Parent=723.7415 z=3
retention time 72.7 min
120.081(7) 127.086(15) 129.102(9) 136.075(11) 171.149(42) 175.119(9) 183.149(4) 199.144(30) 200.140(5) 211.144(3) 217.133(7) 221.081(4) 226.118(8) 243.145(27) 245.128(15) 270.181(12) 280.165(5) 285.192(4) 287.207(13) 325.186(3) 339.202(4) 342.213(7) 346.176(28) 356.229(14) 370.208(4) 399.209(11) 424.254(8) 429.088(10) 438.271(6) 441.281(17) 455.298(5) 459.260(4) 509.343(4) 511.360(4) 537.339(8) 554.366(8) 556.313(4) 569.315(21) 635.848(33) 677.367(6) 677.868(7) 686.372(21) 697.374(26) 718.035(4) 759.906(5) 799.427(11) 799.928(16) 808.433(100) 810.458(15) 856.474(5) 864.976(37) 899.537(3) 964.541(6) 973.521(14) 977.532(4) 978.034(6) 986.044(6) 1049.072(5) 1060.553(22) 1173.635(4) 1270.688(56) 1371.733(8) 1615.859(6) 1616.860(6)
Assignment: [+43.0058]-VVAKLPFTPLSYIQGLSHR, probability 0.70 / VVAK[+43.0058]LPFTPLSYIQGLSHR, probability 0.25
Positional isomers that this scan does not fully resolve.
Protein match: Calcium load-activated calcium channel (TMCO1, Q9UM00)
Location: 164-182
Fragment matches (best match): 808.433 is y14++ | 1270.688 is y11+ | 864.976 is y15++ | 635.848 is y11++ | 346.176 is int(PFT) | 697.374 is y6+ | 1060.553 is y9+ | 686.372 is y12++ | 569.315 is y5+ | 441.281 is b4+ | 799.928 is y14-H2O++ iso1 | 245.128 is int(PF) | 810.458 is y7+ | 973.521 is y8+ | 799.427 is y14-H2O++ | 136.075 is imm Y | 399.209 is y3+ | 175.119 is y1+ | 554.366 is b5+ | 424.254 is b4-NH3+ | 537.339 is b5-NH3+ | 1371.733 is y12+ | 677.868 is y12-H2O++ iso1 | 217.133 is int(PF-CO) | 120.081 is imm F | 677.367 is y12-H2O++ | 1616.860 is y14+ iso1 | 1615.859 is y14+ | 964.541 is y17++ | 200.140 is int(AK) | 759.906 is y13++ | 459.260 is int(LPFT) | 1173.635 is y10+ | 183.149 is int(LP-CO) | 556.313 is int(PFTPL) | 285.192 is a3+ | 211.144 is int(LP) | 899.537 is b8+

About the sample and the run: This one is from Homo sapiens. Conditions of this sample: clinical group: histologically normal; time: adult; material: adrenal gland; extract: SDS-PAGE gel protein fractionation; method: gel fractionation, LTQ Orbitrap Velos; fraction: 24. Protein cleavage by trypsin. Ions fragmented via HCD.